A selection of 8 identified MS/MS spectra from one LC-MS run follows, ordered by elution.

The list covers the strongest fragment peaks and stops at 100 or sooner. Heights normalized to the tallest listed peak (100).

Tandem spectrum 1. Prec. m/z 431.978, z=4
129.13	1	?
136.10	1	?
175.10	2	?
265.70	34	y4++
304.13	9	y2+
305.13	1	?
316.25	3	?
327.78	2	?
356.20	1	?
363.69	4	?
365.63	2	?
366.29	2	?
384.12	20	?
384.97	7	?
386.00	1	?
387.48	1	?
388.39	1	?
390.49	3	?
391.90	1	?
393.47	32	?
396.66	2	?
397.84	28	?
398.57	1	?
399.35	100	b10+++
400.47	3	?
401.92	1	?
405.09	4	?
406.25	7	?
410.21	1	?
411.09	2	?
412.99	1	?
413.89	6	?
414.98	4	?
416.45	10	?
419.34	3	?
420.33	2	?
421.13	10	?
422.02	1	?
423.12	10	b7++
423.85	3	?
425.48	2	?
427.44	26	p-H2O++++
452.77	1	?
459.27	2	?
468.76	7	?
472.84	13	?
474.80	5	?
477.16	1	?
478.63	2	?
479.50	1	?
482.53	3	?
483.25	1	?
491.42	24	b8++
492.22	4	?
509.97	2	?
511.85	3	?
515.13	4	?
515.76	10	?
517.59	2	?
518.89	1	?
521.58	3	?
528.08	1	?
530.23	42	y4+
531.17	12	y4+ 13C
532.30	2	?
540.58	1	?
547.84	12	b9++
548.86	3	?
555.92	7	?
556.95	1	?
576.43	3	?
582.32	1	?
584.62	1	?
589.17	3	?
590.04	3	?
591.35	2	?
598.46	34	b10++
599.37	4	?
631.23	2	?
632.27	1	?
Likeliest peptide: YKRPPMAHLTPEER
P(correct): 0.99
Close rivals: none

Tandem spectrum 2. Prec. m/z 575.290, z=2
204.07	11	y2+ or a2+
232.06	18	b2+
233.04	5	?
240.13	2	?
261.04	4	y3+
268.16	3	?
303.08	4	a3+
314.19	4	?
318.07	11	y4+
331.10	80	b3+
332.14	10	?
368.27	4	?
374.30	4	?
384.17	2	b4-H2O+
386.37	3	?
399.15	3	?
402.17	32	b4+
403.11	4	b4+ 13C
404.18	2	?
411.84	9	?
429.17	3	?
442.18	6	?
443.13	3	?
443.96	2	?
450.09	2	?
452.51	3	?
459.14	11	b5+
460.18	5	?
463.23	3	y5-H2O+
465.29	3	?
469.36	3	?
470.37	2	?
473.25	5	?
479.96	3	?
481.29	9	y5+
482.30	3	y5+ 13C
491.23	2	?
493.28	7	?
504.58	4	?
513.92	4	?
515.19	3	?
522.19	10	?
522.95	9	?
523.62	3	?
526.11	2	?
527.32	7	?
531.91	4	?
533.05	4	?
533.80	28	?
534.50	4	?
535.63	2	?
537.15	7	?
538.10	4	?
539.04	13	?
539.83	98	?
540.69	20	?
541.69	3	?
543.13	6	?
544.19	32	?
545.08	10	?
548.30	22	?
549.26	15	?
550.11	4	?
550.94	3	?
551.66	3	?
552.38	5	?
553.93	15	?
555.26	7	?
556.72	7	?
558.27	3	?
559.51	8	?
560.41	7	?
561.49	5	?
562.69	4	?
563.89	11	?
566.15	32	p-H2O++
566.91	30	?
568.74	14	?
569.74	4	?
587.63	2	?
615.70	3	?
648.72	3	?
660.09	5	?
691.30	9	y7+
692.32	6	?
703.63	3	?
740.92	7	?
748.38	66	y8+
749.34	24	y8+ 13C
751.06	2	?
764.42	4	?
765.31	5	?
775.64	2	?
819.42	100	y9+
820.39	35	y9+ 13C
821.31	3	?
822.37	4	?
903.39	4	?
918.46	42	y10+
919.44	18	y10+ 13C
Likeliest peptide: C(cam)AVAGIPYGGGK
P(correct): 0.99
Close rivals: none

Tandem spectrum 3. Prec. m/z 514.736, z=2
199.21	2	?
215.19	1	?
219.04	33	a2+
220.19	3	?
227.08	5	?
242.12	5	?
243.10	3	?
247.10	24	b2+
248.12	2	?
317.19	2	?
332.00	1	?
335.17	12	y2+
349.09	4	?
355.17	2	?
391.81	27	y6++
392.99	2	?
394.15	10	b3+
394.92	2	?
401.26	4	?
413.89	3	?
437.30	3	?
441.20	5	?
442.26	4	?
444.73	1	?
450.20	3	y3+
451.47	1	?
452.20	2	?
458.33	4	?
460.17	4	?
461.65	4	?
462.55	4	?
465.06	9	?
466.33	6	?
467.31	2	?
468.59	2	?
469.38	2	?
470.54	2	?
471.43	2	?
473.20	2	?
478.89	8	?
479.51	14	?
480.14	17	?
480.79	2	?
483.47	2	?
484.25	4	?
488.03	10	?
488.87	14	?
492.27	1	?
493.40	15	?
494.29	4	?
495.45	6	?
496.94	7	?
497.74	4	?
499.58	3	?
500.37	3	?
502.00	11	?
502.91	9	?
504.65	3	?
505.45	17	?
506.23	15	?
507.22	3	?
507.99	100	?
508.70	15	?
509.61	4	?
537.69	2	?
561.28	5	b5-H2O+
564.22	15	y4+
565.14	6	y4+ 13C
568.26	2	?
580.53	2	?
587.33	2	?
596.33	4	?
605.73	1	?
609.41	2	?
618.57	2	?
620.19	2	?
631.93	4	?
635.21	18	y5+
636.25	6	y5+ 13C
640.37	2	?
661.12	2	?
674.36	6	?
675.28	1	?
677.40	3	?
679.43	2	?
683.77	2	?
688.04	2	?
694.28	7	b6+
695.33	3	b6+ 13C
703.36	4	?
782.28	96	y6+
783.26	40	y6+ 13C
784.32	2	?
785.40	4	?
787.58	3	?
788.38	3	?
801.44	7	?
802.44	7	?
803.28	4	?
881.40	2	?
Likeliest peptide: FVFANDC(cam)R
P(correct): 0.99
Close rivals: none

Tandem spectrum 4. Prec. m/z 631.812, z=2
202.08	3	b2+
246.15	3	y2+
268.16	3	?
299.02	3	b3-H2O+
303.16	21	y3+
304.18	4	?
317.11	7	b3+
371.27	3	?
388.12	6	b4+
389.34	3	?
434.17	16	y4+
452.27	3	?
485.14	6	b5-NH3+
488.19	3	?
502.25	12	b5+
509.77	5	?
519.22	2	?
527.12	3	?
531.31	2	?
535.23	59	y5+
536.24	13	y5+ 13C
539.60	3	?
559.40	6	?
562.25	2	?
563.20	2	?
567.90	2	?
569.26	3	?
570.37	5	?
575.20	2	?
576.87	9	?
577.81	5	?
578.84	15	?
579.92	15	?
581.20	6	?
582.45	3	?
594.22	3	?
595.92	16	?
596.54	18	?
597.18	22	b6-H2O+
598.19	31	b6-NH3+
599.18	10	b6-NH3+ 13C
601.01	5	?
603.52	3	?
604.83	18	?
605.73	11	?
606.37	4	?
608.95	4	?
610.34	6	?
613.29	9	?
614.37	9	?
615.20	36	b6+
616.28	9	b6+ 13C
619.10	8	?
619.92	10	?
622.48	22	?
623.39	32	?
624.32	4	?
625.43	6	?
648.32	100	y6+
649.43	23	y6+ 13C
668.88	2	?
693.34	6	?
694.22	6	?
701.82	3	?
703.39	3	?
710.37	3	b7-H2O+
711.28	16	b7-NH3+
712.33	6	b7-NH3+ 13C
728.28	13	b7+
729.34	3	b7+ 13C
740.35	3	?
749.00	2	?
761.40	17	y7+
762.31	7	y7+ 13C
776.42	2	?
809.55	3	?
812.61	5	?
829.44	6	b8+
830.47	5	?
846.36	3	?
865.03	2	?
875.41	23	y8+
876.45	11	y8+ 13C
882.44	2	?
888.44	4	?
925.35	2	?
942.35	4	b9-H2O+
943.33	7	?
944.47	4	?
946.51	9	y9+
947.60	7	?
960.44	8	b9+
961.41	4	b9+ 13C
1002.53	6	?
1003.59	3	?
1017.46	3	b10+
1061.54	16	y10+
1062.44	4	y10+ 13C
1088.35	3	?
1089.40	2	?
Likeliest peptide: SNDANIITMGAR
P(correct): 0.99
Close rivals: none

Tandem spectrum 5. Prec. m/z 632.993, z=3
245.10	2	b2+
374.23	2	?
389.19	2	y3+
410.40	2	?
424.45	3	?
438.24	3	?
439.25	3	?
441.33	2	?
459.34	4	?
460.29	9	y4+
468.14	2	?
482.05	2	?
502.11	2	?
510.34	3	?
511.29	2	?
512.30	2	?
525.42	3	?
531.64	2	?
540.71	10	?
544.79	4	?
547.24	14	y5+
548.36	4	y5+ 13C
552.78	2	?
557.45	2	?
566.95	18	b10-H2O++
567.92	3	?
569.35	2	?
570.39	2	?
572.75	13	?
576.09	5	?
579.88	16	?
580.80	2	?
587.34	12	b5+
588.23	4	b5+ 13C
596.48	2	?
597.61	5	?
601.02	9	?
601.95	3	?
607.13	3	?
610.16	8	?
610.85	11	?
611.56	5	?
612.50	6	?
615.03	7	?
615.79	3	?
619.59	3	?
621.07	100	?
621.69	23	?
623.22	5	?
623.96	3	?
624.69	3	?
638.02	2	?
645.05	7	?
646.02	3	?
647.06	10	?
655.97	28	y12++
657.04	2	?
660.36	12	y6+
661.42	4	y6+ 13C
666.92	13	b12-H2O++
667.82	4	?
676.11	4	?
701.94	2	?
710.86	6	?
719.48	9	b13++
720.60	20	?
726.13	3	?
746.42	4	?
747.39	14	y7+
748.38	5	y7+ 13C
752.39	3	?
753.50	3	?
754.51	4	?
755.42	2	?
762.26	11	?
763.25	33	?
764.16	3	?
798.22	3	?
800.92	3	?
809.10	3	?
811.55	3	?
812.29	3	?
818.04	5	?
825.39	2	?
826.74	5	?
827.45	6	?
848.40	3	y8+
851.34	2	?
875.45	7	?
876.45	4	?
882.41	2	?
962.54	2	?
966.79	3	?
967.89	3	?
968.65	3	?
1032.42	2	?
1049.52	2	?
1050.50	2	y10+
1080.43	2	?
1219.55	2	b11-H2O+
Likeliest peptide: MITIQPYDSTSISAIEK
P(correct): 0.99
Close rivals: none

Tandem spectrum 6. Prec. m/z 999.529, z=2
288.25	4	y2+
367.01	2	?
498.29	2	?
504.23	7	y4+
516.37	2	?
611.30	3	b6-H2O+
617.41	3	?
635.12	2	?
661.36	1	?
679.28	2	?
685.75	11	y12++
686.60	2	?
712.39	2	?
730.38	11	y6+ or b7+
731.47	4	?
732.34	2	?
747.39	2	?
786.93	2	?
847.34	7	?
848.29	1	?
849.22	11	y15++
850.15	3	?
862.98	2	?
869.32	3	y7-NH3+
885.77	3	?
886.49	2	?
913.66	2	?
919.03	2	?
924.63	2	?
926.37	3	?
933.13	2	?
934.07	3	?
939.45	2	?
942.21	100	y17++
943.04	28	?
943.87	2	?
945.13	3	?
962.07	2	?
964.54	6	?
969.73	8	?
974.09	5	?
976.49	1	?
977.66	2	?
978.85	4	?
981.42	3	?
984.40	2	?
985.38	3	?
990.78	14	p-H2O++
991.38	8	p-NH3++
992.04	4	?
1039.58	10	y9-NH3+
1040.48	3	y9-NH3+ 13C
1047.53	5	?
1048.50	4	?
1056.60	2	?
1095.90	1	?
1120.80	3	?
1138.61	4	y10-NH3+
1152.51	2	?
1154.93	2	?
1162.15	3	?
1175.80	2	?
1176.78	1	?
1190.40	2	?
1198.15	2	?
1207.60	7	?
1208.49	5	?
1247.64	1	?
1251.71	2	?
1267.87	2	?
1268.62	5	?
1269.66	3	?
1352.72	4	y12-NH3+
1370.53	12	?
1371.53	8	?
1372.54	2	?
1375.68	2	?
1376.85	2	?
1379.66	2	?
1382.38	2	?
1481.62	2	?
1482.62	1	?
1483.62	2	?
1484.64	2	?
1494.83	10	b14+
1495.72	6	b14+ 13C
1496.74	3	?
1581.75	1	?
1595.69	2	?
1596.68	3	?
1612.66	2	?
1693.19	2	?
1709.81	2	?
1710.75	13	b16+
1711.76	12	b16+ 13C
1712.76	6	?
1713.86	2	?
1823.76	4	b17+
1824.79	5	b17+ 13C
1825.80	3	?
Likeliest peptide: DGEVVETLVGLRPESELR
P(correct): 0.99
Close rivals: none

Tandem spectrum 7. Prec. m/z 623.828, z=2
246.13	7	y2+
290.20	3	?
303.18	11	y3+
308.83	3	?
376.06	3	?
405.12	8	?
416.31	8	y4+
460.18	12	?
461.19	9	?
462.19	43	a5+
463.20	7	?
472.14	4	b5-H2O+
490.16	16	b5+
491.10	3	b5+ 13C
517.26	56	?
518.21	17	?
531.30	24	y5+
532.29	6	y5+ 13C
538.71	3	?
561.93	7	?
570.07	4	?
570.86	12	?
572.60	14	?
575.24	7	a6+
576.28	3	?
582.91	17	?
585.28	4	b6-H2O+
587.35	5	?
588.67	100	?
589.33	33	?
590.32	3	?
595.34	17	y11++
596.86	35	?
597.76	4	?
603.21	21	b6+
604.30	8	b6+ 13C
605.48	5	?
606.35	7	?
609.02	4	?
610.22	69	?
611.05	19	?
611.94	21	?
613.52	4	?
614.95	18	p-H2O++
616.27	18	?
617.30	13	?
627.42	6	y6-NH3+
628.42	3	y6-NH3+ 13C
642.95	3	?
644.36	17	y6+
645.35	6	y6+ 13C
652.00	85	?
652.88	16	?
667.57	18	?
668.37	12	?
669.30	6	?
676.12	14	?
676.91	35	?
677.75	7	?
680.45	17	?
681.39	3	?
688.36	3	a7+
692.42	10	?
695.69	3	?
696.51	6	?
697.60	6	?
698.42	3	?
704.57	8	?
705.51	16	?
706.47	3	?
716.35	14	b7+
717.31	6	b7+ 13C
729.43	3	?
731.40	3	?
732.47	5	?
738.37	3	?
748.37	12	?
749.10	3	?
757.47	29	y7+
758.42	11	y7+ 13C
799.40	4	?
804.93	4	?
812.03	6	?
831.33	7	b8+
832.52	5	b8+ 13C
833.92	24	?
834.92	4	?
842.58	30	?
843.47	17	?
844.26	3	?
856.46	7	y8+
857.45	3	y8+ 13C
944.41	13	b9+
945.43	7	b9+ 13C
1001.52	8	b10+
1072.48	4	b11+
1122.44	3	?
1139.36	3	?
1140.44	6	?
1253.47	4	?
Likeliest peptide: GSDMVLLDLGAR
P(correct): 0.90
Close rivals: none

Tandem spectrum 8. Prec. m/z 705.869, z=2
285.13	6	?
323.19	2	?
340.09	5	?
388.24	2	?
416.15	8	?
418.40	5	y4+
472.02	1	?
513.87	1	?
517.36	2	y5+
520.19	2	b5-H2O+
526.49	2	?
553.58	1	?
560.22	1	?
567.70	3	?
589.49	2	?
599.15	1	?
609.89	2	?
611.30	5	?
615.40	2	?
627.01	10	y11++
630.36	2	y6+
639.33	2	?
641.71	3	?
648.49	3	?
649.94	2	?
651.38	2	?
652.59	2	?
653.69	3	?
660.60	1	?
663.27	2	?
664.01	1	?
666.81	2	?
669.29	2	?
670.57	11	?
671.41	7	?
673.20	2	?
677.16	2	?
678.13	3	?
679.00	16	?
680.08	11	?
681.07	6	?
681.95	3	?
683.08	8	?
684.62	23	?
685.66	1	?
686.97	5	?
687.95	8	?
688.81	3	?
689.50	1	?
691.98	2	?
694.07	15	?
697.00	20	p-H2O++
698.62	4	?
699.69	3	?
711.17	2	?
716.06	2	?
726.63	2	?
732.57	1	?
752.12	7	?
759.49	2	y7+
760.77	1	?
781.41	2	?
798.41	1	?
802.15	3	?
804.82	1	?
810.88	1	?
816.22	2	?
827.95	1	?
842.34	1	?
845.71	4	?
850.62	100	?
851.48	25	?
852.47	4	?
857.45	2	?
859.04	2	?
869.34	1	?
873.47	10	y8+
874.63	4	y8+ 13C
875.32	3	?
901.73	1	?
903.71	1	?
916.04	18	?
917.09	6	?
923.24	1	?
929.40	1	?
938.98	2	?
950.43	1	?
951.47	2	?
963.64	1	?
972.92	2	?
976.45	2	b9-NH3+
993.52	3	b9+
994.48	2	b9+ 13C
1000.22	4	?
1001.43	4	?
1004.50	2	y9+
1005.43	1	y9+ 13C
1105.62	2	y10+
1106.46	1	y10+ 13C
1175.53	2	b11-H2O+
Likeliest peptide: SAFTMNEIVSLAK
P(correct): 0.90
Close rivals: none

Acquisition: Species of origin: Eubacterium limosum. Proteome of Eubacterium limosum grown on gamma-butyrobetaine to identify enzymes for its demethylation. Four biological replicate cultures were analyzed; comparison to lactate-grown cells comes from earlier datasets. Recorded for this sample: strain: ATCC 8486; genome: CP019962.1; material: cells; treatment: gamma-butyrobetaine as growth substrate; dose: 50 mM; medium: defined anaerobic low salt medium. Cleaved with trypsin. MS/MS acquired on Orbitrap Fusion. The fragment scans are low resolution (about ±0.5 m/z).